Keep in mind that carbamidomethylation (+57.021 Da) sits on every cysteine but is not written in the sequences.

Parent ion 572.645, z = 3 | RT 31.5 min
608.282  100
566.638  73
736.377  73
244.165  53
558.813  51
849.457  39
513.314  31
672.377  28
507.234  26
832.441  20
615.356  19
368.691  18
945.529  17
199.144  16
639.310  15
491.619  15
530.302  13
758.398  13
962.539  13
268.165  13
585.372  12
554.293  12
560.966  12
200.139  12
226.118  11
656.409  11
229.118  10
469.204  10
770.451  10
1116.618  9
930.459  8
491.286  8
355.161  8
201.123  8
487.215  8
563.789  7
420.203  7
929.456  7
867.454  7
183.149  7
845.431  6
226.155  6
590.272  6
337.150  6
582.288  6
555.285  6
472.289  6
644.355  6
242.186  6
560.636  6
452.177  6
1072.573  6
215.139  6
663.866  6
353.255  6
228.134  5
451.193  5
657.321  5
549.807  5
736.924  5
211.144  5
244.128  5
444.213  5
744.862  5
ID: RTTLIANTSNMPVAAR
Probability: 99%
Formula: C71H126N24O23S; Calculated mass: 1714.9148 Da; Cleavages seen: 8 of 15; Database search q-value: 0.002; Species: Chaetomium thermophilum; Order taken from the database: R1-L4, P12-R16
Assigned peaks: b4-NH3++ = 228.134 | b4 = 472.289 | y5 = 513.314 | parent-H2O+++ = 566.638 | b5 = 585.372 | y6 = 644.355 | b6 = 656.409 | y7 = 758.398 | b7 = 770.451 | y8 = 845.431 | y9-NH3 = 929.456 | b10 = 1072.573

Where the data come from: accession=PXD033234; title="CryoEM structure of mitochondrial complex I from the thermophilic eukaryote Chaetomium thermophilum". Species sampled: Thermochaetoides thermophila. Protease for the digest: trypsin. Instrument: Orbitrap Fusion Lumos, HCD.